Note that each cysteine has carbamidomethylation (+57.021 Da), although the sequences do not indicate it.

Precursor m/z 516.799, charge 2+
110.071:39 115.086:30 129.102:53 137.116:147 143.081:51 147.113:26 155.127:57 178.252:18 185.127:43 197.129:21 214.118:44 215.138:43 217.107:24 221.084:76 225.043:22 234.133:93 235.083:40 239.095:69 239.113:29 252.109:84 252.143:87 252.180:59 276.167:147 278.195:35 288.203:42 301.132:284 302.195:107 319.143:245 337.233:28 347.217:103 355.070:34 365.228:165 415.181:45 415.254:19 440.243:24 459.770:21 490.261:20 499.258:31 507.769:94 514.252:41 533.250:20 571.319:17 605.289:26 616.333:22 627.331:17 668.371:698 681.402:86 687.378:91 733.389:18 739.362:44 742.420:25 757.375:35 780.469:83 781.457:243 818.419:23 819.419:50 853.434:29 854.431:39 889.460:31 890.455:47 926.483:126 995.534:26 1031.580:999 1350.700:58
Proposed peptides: {"DK[+8.0142]LPSTEVK[+8.0142]": "98%"}
Modifications: a heavy SILAC label on K2 and a heavy SILAC label on K9
Formula: C32[13C]12H77N7[15N]4O16
Monoisotopic mass: 1031.5834 Da
Cleavages seen: 4 of 8
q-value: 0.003
From protein: Isoform 4 of Nuclear factor NF-kappa-B p100 subunit (NFKB2, Q00653-4)
Protein's organism: Homo sapiens
Observed mass: 1031.583 Da
Order not shown by the fragments: D1-K2, S5-V8
Fragment matches:
155.13 y1+
571.32 y5+
668.37 y6+
781.46 y7+
252.14 b2+
365.23 b3+
137.12 y1-H2O+
234.13 b2-H2O+
347.22 b3-H2O+
337.23 a3+
415.18 internal PSTE
514.25 internal PSTEV

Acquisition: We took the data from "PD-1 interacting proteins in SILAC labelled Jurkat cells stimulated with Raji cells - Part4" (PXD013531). Sample source (organism): Homo sapiens. Experimental condition: strain: Jurkat T cells with heavy-labelled Raji B cells; material: PD-1-OST affinity-purified complexes from cell lysate; extract: Strep-Tactin affinity purification. Proteins were digested with trypsin. Acquired on Orbitrap Fusion Lumos. The peak lists were processed by MaxQuant, which moves fragments of known charge to their 1+ m/z.